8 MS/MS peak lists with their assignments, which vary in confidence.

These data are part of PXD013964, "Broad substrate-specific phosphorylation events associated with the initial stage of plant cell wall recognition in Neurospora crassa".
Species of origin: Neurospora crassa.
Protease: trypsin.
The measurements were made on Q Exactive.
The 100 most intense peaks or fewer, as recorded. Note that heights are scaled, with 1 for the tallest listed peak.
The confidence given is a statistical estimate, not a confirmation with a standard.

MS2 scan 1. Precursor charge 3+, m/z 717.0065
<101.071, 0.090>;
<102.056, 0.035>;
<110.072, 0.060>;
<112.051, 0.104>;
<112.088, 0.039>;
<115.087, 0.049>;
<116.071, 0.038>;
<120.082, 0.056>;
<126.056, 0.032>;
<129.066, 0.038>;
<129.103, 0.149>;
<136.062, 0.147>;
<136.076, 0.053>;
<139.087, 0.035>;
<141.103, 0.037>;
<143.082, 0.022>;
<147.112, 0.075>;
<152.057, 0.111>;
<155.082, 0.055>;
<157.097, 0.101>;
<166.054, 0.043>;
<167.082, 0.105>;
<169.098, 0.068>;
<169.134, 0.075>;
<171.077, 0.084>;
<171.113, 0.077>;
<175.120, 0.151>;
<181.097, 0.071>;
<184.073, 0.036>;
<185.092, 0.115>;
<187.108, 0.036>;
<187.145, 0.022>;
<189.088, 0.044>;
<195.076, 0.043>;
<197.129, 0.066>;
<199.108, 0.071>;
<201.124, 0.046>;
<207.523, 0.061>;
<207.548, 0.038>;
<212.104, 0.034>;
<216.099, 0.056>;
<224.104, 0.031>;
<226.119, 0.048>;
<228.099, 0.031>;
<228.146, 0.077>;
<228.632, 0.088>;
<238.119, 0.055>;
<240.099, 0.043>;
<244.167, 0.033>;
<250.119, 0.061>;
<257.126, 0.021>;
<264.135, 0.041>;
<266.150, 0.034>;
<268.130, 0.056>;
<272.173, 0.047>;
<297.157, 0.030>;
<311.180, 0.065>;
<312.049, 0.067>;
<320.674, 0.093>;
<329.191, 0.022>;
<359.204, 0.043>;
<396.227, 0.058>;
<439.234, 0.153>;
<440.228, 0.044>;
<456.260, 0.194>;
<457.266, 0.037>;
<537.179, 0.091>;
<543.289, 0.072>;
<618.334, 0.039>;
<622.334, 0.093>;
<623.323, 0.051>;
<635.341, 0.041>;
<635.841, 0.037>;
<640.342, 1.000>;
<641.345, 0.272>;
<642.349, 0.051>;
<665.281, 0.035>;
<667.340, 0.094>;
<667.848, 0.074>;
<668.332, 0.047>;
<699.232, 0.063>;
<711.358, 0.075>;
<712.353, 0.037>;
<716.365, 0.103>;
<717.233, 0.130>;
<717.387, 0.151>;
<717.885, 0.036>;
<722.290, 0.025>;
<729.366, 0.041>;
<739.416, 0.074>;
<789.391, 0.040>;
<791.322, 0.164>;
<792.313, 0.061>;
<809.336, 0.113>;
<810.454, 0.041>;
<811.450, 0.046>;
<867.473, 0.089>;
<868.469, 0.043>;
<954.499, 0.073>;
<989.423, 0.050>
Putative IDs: {"RAT(ph)QQGSPTSTSGAVPSPPSR": "85%", "RATQQGS(ph)PTSTSGAVPSPPSR": "10%"}
Chemical formula: C84H142N29O35P; Error: +0.7 ppm; Intensity explained: 57%; Cleavages seen: 13 of 20; Taxon: Neurospora crassa
Fragment matches for the first candidate: immonium Q (101.071), immonium R-NH3 (112.088), int(GA) (129.066), int(SP-CO) (157.097), int(SP-H2O) (167.082), int(VP-CO) (169.134), int(TS-H2O) (171.077), int(AV) (171.113), y1 (175.120), int(PT-H2O) (181.097), int(SP) (185.092), int(TS) (189.088), int(VP) (197.129), int(PT) (199.108), int(SGA) (216.099), b2 (228.146), y4++ (228.632), int(QQ) (257.126), b3-H3PO4 (311.180), y6++ (320.674), y3 (359.204), b4-H3PO4 (439.234), y4 (456.260), y4 13C (457.266), y5 (543.289), y6-H2O (622.334), y6-NH3 (623.323), y6 (640.342), y6 13C (641.345), y6 13C2 (642.349), b5 (665.281), b7-H3PO4 (711.358), b6 (722.290), y7 (739.416), b7-H2O (791.322), b7-NH3 (792.313), b7 (809.336), y8 (810.454), y9 (867.473), y9 13C (868.469), y10 (954.499), b9-H2O (989.423)

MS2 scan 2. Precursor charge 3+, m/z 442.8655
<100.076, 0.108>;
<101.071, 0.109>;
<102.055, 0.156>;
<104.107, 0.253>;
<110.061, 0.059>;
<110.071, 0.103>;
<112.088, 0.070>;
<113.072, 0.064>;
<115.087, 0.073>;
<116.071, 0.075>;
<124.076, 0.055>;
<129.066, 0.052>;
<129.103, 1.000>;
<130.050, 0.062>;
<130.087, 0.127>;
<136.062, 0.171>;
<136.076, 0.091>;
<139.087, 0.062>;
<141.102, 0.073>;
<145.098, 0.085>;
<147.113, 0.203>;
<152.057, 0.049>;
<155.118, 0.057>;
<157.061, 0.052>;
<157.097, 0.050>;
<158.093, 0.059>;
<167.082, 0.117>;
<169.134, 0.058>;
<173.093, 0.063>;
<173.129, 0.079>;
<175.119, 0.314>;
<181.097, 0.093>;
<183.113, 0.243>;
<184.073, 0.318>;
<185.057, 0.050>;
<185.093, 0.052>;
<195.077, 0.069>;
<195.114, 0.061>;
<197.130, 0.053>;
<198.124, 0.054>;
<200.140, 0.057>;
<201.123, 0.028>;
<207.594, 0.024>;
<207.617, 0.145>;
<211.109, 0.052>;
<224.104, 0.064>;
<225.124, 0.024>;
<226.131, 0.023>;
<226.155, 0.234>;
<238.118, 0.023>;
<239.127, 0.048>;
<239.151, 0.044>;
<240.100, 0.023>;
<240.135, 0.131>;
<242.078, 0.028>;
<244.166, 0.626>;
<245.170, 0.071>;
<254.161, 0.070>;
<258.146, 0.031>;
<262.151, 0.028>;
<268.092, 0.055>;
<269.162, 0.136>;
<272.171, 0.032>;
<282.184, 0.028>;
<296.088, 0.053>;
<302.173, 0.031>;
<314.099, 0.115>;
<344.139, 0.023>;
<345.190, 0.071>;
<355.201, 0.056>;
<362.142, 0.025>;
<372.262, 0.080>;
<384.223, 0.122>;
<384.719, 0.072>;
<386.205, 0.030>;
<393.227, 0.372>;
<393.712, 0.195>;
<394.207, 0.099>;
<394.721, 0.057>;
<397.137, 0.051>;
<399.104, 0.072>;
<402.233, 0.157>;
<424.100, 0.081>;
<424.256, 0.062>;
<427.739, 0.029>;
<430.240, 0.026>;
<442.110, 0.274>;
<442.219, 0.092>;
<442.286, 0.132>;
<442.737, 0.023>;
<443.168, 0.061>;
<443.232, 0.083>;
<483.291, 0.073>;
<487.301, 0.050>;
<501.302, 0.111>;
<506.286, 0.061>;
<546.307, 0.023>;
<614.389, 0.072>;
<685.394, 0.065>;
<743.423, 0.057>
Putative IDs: {"ATS(ph)DEEIEKPK": "75%", "AT(ph)SDEEIEKPK": "20%"}
Taxon: Neurospora crassa
Fragment matches for the first candidate: immonium E (102.055), y1-H2O (129.103), y1-NH3 (130.087), a2 (145.098), y1 (147.113), b2 (173.093), y2-H2O (226.155), y2 (244.166), y2 13C (245.170), y3 (372.262), y7-H2O++ (427.739), y4-H2O (483.291), y4 (501.302), y5 (614.389), y6 (743.423)

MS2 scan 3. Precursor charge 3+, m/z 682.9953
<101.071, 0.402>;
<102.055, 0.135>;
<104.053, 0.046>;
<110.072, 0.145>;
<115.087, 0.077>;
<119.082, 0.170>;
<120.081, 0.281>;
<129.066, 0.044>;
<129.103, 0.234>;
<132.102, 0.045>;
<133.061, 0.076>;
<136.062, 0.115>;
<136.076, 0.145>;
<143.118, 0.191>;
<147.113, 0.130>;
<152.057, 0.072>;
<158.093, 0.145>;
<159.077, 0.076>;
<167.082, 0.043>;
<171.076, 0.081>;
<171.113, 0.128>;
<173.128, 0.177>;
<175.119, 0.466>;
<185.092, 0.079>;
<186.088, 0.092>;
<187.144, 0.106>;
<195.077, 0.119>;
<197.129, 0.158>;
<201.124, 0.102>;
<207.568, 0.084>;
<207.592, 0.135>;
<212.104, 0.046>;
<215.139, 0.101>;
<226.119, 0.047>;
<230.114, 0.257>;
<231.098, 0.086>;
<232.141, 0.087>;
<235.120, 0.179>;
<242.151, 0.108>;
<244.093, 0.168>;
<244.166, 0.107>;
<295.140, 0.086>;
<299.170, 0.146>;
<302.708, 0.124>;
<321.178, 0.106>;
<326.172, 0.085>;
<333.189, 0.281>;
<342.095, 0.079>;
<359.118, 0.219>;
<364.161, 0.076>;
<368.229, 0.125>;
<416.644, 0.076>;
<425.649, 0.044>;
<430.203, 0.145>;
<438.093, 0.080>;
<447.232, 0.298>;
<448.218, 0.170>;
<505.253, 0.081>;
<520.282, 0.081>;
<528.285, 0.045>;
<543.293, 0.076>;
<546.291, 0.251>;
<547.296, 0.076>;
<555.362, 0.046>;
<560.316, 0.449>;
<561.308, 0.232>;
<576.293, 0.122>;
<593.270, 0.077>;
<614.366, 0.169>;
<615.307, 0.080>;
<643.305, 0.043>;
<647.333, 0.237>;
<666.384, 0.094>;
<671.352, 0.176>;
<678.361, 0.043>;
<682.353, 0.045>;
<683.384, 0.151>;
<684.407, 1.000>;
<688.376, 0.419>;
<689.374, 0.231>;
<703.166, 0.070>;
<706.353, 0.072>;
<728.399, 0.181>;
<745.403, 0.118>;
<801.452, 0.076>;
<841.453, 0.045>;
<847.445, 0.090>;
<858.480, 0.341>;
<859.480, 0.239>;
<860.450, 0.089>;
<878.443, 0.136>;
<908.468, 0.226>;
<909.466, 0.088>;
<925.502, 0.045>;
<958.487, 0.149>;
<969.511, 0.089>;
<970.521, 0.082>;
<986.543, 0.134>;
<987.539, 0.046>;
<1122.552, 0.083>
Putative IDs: {"TQEPHITAITELS(ph)PQSSK": "90%"}
Chemical formula: C84H140N23O34P; Error: -1.5 ppm; Intensity explained: 19%; Cleavages seen: 7 of 17; Taxon: Neurospora crassa
Fragment matches: immonium Q (101.071), immonium E (102.055), immonium H (110.072), y1-H2O (129.103), y1 (147.113), b2-H2O (212.104), b2 (230.114), y3 (321.178), y5-H2O (528.285), y5 (546.291), y5 13C (547.296), b5 (593.270), y6-H3PO4 (615.307), a6 (678.361), b6 (706.353), y7-H3PO4 (728.399), y16-H3PO4++ (860.450), b8 (878.443), y9-H3PO4 (958.487)

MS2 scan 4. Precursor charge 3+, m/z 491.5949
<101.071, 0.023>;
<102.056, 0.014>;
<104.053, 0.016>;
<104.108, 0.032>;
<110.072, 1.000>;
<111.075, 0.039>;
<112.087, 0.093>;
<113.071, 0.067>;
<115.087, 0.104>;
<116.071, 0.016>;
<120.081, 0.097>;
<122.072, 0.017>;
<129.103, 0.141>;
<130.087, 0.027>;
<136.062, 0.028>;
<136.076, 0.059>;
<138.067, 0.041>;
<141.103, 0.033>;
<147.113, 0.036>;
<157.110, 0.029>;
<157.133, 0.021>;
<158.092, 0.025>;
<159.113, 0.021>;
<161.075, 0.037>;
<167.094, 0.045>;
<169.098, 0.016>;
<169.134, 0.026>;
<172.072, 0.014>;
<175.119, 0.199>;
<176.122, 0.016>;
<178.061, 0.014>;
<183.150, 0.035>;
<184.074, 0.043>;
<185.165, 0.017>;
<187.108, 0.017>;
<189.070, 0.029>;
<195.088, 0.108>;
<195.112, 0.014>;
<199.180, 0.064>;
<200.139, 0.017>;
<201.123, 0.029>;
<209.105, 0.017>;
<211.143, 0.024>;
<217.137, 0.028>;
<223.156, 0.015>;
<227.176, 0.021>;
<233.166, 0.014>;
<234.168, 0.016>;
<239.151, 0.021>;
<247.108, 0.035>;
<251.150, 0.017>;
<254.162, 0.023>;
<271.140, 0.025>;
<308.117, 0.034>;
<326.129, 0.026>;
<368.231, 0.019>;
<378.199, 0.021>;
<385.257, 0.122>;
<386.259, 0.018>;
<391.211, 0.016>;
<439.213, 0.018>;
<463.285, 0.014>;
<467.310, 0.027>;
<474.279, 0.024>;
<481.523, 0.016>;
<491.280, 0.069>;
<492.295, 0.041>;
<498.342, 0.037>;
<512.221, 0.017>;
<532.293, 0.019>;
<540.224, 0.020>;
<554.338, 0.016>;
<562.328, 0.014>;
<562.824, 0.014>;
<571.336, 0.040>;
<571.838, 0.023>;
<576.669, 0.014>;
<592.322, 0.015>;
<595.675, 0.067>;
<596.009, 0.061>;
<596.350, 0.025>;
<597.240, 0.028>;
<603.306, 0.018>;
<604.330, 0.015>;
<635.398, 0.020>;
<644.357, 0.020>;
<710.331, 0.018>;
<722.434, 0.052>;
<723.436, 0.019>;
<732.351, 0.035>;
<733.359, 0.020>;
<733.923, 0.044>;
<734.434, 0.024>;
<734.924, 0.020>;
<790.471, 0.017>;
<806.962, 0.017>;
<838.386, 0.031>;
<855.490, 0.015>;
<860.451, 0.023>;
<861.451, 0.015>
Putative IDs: {"(pyro)-QYAGHGLQHLPLR": "99%"}
Chemical formula: C67H101N21O17; Error: -3.8 ppm; Intensity explained: 50%; Cleavages seen: 7 of 12; Taxon: Neurospora crassa
Fragment matches: immonium Q (101.071), immonium H (110.072), immonium H 13C (111.075), immonium R-NH3 (112.087), immonium Y (136.076), y1-H2O (157.110), y1-NH3 (158.092), int(GH-CO) (167.094), y1 (175.119), y1 13C (176.122), int(LP-CO) (183.150), int(GH) (195.088), int(LP) (211.143), int(HL-CO) (223.156), a2 (247.108), int(HL) (251.150), y3-NH3 (368.231), y3 (385.257), y3 13C (386.259), int(LQHL) (492.295), y4 (498.342), b5 (540.224), b6 (597.240), y5 (635.398), b7 (710.331), b8 (838.386)

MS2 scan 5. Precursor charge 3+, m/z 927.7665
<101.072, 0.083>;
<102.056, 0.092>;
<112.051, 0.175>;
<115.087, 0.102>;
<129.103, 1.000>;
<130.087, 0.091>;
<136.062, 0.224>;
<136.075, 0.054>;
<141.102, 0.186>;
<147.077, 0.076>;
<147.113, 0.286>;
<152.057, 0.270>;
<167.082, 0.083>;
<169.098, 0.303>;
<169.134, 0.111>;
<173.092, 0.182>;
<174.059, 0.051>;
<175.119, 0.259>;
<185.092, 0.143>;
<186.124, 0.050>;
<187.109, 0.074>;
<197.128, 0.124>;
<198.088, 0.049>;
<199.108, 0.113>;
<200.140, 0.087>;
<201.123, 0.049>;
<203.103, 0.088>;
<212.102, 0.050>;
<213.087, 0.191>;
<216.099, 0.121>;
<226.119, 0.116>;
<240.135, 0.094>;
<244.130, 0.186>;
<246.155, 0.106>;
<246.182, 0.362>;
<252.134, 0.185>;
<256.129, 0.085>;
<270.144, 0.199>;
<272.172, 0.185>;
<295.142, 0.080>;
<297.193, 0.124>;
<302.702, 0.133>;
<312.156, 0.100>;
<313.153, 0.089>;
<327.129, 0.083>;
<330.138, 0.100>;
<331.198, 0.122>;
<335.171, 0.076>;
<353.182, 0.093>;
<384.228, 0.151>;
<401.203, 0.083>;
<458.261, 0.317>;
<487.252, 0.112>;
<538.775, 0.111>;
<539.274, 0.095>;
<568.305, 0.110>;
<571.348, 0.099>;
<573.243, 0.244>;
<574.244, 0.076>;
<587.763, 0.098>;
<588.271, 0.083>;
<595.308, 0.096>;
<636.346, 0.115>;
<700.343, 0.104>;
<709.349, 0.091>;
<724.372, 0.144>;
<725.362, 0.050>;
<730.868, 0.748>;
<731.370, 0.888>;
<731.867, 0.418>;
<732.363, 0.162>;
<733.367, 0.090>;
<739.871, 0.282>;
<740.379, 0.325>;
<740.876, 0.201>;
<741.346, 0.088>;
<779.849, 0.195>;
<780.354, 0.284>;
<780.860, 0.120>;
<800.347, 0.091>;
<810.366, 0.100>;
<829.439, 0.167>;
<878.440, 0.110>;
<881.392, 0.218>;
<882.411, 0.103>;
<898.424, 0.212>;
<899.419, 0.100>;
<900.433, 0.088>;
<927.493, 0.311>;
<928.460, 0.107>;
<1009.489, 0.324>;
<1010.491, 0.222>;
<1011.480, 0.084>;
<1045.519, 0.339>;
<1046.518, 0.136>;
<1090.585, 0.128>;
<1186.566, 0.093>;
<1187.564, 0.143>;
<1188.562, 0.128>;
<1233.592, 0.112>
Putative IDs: {"(ac)-MENRPAS(ph)AKPATTASTPSQSSTPDVK": "95%"}
Chemical formula: C111H186N33O46PS; Error: +3.2 ppm; Intensity explained: 25%; Cleavages seen: 8 of 25; Taxon: Neurospora crassa
Fragment matches: immonium Q (101.072), immonium E (102.056), y1-H2O (129.103), y1-NH3 (130.087), y1 (147.113), b1 (174.059), y2 (246.182), y4 (458.261), b4 (573.243), b4 13C (574.244), b6 (741.346), b7-H3PO4 (810.366), b8-H3PO4 (881.392), b9-H3PO4 (1009.489), b9-H3PO4 13C (1010.491), y10 (1045.519), y10 13C (1046.518), y12 (1233.592)

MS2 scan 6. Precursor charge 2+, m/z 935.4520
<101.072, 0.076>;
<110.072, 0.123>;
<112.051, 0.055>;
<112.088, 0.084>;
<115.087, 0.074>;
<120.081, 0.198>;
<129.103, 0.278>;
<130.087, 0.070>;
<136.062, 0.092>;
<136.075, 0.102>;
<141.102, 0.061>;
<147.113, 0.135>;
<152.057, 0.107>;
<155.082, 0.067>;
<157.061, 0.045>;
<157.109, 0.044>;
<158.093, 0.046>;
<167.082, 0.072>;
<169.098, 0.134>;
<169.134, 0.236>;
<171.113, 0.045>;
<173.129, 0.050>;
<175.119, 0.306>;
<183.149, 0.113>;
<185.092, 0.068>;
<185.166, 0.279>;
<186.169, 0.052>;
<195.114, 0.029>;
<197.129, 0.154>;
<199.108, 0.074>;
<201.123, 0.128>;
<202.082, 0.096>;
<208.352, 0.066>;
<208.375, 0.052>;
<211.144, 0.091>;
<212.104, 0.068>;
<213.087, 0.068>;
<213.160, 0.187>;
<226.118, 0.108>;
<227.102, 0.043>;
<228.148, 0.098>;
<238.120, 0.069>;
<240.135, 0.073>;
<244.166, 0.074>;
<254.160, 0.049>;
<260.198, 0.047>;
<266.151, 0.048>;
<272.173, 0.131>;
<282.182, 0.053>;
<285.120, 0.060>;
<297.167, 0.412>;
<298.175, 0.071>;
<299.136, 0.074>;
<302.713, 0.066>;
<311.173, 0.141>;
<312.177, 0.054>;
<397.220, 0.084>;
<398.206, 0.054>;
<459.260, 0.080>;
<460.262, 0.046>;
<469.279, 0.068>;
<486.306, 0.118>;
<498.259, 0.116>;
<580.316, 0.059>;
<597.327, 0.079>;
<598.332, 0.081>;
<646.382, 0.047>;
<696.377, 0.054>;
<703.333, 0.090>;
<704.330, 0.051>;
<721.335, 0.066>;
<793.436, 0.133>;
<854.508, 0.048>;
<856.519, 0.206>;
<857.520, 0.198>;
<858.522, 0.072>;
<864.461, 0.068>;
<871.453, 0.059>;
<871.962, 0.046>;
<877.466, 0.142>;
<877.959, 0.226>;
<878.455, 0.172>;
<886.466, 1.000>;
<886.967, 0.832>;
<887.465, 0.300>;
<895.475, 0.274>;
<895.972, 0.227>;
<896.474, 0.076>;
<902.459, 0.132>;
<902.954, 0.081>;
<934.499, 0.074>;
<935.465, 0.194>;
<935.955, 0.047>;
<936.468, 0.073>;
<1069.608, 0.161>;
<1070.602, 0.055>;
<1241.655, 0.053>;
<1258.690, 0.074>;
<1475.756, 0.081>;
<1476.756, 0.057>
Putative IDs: {"RAS(ph)PHGDSQPASIPITR": "90%"}
Chemical formula: C75H125N26O28P; Error: +0.0 ppm; Intensity explained: 35%; Cleavages seen: 7 of 16; Taxon: Neurospora crassa
Fragment matches: immonium Q (101.072), immonium H (110.072), immonium R-NH3 (112.088), y1-H2O (157.109), y1-NH3 (158.093), y1 (175.119), b2 (228.148), b3-H3PO4 (297.167), int(SIP) (298.175), y4-NH3 (469.279), y4 (486.306), b7-H3PO4 (703.333), b7-H3PO4 13C (704.330), y8 (854.508), precursor-H3PO4++ (886.466), precursor-H3PO4++ 13C (886.967), precursor-H3PO4++ 13C2 (887.465), y10 (1069.608), y10 13C (1070.602), y12 (1241.655), y14 (1475.756), y14 13C (1476.756)

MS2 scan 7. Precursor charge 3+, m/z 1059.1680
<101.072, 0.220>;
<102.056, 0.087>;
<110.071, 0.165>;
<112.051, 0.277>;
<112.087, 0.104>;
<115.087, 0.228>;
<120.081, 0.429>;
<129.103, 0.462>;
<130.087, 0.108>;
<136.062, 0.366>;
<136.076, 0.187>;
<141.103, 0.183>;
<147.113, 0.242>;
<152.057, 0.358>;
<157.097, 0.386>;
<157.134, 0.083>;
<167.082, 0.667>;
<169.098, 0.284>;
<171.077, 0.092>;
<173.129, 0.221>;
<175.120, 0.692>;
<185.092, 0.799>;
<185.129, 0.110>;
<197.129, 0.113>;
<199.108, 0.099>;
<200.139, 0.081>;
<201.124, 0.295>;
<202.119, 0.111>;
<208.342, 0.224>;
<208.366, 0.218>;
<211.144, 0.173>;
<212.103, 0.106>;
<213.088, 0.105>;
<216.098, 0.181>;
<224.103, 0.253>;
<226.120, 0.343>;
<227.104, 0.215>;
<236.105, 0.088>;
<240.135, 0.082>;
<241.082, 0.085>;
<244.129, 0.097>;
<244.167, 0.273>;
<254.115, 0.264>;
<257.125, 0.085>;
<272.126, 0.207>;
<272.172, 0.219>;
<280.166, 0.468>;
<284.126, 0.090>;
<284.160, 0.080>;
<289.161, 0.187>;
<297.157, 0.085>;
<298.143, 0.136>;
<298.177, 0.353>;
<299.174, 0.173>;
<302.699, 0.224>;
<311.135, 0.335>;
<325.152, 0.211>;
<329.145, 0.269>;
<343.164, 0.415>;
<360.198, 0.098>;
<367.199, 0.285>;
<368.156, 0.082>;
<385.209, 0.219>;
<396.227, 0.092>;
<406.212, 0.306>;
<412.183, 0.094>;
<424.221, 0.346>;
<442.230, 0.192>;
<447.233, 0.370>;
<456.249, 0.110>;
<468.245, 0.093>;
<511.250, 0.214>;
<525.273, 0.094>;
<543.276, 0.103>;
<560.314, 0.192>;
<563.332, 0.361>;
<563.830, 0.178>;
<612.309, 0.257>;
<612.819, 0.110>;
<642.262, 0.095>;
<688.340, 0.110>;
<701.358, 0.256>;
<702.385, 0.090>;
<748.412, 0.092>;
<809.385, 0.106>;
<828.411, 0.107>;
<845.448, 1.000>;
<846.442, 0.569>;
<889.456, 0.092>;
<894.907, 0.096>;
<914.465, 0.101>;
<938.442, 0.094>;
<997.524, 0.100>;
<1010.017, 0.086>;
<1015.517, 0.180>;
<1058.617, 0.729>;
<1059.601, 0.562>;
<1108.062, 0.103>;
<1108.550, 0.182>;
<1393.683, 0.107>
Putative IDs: {"GSPSLSTSQPSSAISPLSPSGHTS(ph)PSTLSANR": "85%", "something unlisted": "15%"}
Chemical formula: C128H212N39O53P; Error: -0.3 ppm; Intensity explained: 35%; Cleavages seen: 10 of 31; Taxon: Neurospora crassa
Fragment matches: immonium Q (101.072), immonium H (110.071), immonium R-NH3 (112.087), y1 (175.120), b3-H2O (224.103), int(SPS-H2O) (254.115), int(SPS) (272.126), int(PSL-H2O) (280.166), y2 (289.161), int(PSL) (298.177), b4-H2O (311.135), b4 (329.145), int(PSSA) (343.164), y3 (360.198), int(SPSL) (385.209), b5-H2O (424.221), b5 (442.230), y4 (447.233), int(PSSAI) (456.249), b6-H2O (511.250), int(PSSAIS) (543.276), y5 (560.314), b7-H2O (612.309), y8-NH3 (828.411), y8 (845.448), y18-H3PO4++ (889.456), y17++ (894.907), y9-H3PO4 (914.465), y18++ (938.442), y10-H3PO4 (1015.517), y14-H3PO4 (1393.683)

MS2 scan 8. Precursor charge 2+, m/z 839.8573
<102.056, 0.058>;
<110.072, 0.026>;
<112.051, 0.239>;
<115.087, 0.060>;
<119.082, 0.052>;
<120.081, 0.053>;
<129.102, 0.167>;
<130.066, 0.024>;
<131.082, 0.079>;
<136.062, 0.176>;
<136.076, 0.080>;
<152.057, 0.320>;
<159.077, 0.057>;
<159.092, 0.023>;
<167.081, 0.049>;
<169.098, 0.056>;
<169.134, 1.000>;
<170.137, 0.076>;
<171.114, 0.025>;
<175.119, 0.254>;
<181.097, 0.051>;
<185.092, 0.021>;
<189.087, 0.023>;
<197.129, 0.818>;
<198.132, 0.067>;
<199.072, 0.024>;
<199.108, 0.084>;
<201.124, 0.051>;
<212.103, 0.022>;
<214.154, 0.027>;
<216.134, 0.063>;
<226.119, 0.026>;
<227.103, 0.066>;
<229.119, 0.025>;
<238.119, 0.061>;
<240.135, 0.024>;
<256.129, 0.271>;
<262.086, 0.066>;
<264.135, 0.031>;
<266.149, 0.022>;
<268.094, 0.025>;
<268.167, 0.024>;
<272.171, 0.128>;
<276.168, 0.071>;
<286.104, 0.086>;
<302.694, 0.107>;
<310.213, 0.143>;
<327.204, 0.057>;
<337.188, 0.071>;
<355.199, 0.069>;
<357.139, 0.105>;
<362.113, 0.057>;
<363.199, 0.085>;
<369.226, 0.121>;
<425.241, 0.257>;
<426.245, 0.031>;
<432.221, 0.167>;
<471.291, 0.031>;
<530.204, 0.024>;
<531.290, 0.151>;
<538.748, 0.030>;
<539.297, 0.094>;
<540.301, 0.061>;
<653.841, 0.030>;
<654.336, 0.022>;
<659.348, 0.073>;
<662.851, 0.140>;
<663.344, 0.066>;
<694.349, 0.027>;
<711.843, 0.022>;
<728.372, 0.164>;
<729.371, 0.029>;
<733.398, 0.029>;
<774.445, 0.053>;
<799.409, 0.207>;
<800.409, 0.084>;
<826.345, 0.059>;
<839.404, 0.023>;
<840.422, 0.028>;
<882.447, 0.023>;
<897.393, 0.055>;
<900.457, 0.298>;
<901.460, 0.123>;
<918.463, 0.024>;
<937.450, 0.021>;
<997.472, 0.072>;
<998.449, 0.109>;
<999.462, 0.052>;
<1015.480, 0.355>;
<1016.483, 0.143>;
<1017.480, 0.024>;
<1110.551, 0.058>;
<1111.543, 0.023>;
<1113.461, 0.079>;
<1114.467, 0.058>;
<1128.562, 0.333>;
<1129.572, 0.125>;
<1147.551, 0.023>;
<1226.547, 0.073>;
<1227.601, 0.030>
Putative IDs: {"SAPVLDTAS(ph)QVS(ph)STR": "85%", "SAPVLDT(ph)ASQVS(ph)STR": "10%", "SAPVLDTAS(ph)QVSS(ph)TR": "5%"}
Chemical formula: C62H109N19O31P2; Error: -0.7 ppm; Intensity explained: 20%; Cleavages seen: 7 of 14; Taxon: Neurospora crassa
Fragment matches for the first candidate: a2 (131.082), b2 (159.077), y1 (175.119), b3-H2O (238.119), b3 (256.129), y2 (276.168), a4 (327.204), b4-H2O (337.188), b4 (355.199), y3 (363.199), y4-H3PO4 (432.221), y4 (530.204), y5-H3PO4 (531.290), y6-H3PO4 (659.348), y13-H3PO4++ (711.843), y7-H3PO4 (826.345), y8-H3PO4 (897.393), y9-H3PO4 (998.449), y10-H3PO4 (1113.461), y10-H3PO4 13C (1114.467), y11-H3PO4 (1226.547)